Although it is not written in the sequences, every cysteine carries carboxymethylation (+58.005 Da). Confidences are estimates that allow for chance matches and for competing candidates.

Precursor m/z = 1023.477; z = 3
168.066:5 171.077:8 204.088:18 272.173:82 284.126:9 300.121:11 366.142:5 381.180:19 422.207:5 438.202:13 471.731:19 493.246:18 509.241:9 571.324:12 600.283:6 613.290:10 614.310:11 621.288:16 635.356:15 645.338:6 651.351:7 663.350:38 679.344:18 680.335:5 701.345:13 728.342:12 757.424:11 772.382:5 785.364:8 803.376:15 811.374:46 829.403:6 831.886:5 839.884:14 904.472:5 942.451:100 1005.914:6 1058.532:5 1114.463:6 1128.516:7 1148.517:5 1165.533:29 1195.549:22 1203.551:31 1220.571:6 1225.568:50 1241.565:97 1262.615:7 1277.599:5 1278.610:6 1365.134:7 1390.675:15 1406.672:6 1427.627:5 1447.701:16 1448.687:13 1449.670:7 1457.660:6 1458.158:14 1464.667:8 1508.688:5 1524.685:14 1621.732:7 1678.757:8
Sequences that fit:
- GLP[Oxidation]GPPGAP[Oxidation]GPQGFQGPPGEP[Oxidation]GEP[Oxidation]GASGPMGPR (0.30)
- GLPGPP[Oxidation]GAP[Oxidation]GPQGFQGPPGEP[Oxidation]GEP[Oxidation]GASGPMGPR (0.30)
- something unlisted (0.40)
Peaks accounted for (first sequence):
y_10	942.451
y_13	1241.565
y_2	272.173
y_17++	811.374
b_8	663.350
y_25++	1203.551
y_10++	471.731
internal-PPGE	381.180
internal-P[Oxidation]GPPGA	493.246
y_13++	621.288
b_16	1447.701
b_15	1390.675
a_8	635.356
y_18++	839.884
y_16	1524.685
y_7	701.345
y_6	614.310
internal-GEP[Oxidation]	300.121
internal-PGE	284.126
internal-P[Oxidation]G	171.077
y_18	1678.757
y_12	1128.516
y_17	1621.732
y_31++	1449.670
b_14	1262.615
b_8-H2O	645.338
y_9	829.403
internal-P[Oxidation]GPQGF	600.283
y_15	1427.627
internal-P[Oxidation]GPPG	422.207
y_8	772.382
b_12	1058.532

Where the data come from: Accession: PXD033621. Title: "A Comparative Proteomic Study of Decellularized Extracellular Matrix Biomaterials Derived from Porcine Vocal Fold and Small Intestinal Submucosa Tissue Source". Source organism: Sus scrofa. Experimental condition: material: vocal fold; treatment: decellularized. Digestion was done with trypsin. Instrument: Orbitrap Fusion.